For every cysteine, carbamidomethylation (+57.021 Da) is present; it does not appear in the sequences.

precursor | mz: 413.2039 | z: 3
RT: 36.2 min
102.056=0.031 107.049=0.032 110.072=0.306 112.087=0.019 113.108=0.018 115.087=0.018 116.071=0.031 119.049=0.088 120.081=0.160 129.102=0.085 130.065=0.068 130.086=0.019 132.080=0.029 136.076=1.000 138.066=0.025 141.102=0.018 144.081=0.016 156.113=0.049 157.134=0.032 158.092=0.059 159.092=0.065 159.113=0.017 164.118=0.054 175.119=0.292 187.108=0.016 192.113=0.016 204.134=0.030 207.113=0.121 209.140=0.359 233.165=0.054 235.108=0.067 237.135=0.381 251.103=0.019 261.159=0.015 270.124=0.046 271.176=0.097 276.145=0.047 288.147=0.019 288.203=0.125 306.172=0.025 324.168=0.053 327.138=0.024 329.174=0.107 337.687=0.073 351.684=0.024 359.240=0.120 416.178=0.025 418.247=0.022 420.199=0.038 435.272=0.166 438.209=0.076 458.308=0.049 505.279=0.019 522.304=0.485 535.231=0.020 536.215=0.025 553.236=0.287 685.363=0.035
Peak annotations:
y1 175.119
y2 288.203
y3 435.272
y4 522.304
y5 685.363
b2 237.135
b3 324.168
b4 438.209
b5 553.236
y1-NH3 158.092
y2-NH3 271.176
y3-NH3 418.247
y4-NH3 505.279
b4-H2O 420.199
b5-H2O 535.231
b5-NH3 536.215
a2 209.140
int. VS-CO 159.113
int. VS 187.108
int. SF-CO 207.113
int. FI-CO 233.165
int. SF 235.108
int. YS 251.103
int. FI 261.159
int. VSND 416.178
immonium H 110.072
immonium R-NH3 112.087
immonium F 120.081
immonium Y 136.076
Best candidate: HVSNDYSFIR, 99%
Mods: none
Molecular formula: C55H80N16O17
Calculated mass: 1236.5887 Da
Precursor error: +0.9 ppm
Matched intensity: 78%
Backbone bonds with an ion: 8 of 9
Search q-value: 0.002
Species: Homo sapiens
Specificity: one end was not made by the enzyme
Order not shown by the fragments: H1-V2

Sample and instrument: Derived from Homo sapiens. Experimental condition: strain: HEK293T; material: cell lysate; genotype: Flag-ACE2 overexpression; treatment: bait: Flag-ACE2; extract: anti-FLAG M2 immunoprecipitation, whole gel lane. Cleaved with trypsin. Recorded with HCD fragmentation (instrument: Q Exactive HF).